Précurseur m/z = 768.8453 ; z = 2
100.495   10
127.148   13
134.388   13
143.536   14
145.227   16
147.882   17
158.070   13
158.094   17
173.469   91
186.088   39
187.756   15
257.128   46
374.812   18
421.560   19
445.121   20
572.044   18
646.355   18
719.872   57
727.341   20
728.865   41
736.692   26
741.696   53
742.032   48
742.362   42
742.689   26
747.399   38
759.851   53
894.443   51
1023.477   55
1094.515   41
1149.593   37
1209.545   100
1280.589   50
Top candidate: NAAADAEM(ox)TEAAEVK
Probability correct: 90%
Mods: oxidation on M8
Molecular formula: C61H101N17O27S
Monoisotopic mass: 1535.6774 Da
Precursor error: -0.8 ppm
Share of listed intensity explained: 45%
Observed mass: 1535.676 Da
Peptide ends: one end was not made by the enzyme
Order not fixed by the main ion series: N1-A2, E10-K15
Matched peaks: 158.094 is a2; 186.088 is b2; 257.128 is b3; 646.355 is y6; 747.399 is y7; 759.851 is parent-H2O^2; 894.443 is y8; 1023.477 is y9; 1094.515 is y10; 1209.545 is y11; 1280.589 is y12

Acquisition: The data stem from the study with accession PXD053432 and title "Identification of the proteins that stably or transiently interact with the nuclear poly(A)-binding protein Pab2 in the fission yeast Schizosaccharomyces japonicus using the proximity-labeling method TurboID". organism=Schizosaccharomyces japonicus. Cells lysed in RIPA buffer; biotinylated proteins captured on streptavidin beads, trypsin-digested, desalted on SOLAµ plates; label-free nanoLC-MS/MS (Easy-nLC 1200, 60-min C18 gradient) on Orbitrap Fusion; MaxQuant search. The sample was digested using trypsin. Precursors were fragmented using HCD; instrument: Orbitrap Fusion.